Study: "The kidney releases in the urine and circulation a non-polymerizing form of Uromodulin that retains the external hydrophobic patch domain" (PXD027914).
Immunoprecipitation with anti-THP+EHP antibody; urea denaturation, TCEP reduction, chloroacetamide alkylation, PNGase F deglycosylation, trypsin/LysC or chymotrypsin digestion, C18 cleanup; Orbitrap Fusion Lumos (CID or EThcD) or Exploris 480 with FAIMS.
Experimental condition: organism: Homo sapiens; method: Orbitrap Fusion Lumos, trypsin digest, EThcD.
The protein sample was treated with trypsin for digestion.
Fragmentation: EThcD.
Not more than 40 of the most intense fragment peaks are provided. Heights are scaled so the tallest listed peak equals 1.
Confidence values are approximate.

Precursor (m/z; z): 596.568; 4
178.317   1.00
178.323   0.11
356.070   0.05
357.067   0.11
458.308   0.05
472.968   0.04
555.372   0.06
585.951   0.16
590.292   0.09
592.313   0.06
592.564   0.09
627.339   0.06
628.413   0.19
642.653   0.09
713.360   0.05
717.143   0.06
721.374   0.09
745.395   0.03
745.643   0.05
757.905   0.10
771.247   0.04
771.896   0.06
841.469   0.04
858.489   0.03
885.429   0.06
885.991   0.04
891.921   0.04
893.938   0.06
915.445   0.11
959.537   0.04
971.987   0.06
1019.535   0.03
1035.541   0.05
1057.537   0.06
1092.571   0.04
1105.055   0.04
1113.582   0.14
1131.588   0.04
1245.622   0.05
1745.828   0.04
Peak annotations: 458.308: y4 | 555.372: z5 | 592.313: precursor-17^4+ | 592.564: precursor-17^4+ iso1 | 627.339: z12^2+ | 628.413: y6 | 713.360: z14^2+ | 721.374: y14^2+ | 771.896: y15^2+ | 841.469: b8 | 858.489: c8 | 959.537: c9 | 1035.541: y20^2+ | 1131.588: c11 | 1245.622: c12
Ranked matches:
* ALEALTELTGDNADQNVGIAVLR (good, 90%)
Modifications: none; Matched intensity: 26%; Bond coverage: 8 of 22; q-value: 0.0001; Measured neutral mass: 2382.243 Da